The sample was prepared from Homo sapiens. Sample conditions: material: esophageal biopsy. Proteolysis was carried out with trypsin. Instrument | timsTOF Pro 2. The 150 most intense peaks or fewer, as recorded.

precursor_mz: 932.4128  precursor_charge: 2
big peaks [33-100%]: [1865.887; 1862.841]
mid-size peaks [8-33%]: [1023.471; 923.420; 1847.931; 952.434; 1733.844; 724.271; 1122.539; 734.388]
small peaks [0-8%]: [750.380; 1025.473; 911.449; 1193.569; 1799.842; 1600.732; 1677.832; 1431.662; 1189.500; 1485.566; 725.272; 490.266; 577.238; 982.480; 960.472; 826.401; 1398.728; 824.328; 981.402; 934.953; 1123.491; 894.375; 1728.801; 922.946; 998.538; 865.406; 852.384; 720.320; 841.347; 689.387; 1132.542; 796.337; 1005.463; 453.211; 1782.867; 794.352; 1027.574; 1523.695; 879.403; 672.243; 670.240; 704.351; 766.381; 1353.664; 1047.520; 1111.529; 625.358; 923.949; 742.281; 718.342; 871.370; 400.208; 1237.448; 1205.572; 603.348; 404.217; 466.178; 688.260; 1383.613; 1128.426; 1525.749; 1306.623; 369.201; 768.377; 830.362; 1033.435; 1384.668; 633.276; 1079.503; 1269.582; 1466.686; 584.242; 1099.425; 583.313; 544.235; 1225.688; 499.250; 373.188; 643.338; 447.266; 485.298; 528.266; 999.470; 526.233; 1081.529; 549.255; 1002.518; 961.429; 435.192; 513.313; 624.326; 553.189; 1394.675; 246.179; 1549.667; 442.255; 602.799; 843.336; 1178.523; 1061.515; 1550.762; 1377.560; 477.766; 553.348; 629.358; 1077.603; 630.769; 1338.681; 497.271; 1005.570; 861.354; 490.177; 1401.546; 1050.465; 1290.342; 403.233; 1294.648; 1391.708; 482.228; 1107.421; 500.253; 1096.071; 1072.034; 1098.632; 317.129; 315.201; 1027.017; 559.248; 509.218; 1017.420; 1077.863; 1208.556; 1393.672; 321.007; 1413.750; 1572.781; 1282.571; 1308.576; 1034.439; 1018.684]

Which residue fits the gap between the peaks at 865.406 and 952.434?
Measured gap 87.028 versus residue mass 87.032: a match to serine (S).

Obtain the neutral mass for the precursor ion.
1862.811 Da, obtained as 2 × (m/z − 1.00728).

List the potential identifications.
EFGFNM(ox)VASDM(ox)ISLDR (firm)

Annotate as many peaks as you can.
403.23 is y3 | 490.27 is y4 | 603.35 is y5 | 750.38 is y6 | 865.41 is y7 | 952.43 is y8 | 1023.47 is y9 | 1122.54 is y10 | 1269.58 is y11 | 1383.61 is y12 | 794.35 is y14²⁺ | 742.28 is b6 | 841.35 is b7 | 1005.46 is y9-H2O | 1205.57 is y11-CH4SO | 1466.69 is y13-CH4SO | 577.24 is b5-H2O | 724.27 is b6-H2O | 824.33 is b7-NH3 | 894.38 is b8-H2O | 981.40 is b9-H2O | 923.42 is precursor-H2O²⁺ | 725.27 is b6-H2O 13C

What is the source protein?
N-acetylgalactosaminyltransferase 7 (GALNT7, Q86SF2), residues 172 to 187.

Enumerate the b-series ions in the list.
b6 and b7.